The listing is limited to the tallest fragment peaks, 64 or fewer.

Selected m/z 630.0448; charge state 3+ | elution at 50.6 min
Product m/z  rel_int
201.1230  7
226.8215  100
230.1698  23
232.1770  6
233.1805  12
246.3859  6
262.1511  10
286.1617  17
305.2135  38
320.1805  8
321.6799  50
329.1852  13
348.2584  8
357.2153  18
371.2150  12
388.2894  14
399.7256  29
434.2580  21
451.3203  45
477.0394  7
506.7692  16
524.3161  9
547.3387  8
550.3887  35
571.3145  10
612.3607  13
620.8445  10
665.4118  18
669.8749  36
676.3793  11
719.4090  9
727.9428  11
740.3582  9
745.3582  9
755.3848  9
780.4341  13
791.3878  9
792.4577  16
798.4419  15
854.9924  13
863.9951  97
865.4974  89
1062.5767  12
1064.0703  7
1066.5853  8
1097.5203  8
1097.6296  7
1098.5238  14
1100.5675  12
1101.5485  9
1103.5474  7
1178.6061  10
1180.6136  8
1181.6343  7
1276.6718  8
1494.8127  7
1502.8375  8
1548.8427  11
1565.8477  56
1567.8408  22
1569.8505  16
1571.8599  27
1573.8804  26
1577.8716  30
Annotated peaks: intact tag 305.21; b(1) 434.26; y(1) 451.32; b(2) 547.34; y(2) 550.39; b(5)^2 612.36; y(3) 665.41; b(6)^2 669.87; b(3) 676.38; b(7)^2 719.41; y(7)^2 727.94
Top candidate: [TMTpro]-Q[Deamidated]LEK[TMTpro]DDVK[TMTpro] (99%)
PTMs: a TMTpro tag on the N-terminus, deamidation on Q1, a TMTpro tag on K4 and a TMTpro tag on K8
Chemical formula: C65[13C]21H145N13[15N]6O26
Intensity explained: 20%
Bonds covered: 6 of 7
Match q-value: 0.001

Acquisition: Digestion enzyme: trypsin. MS used: Orbitrap Fusion Lumos.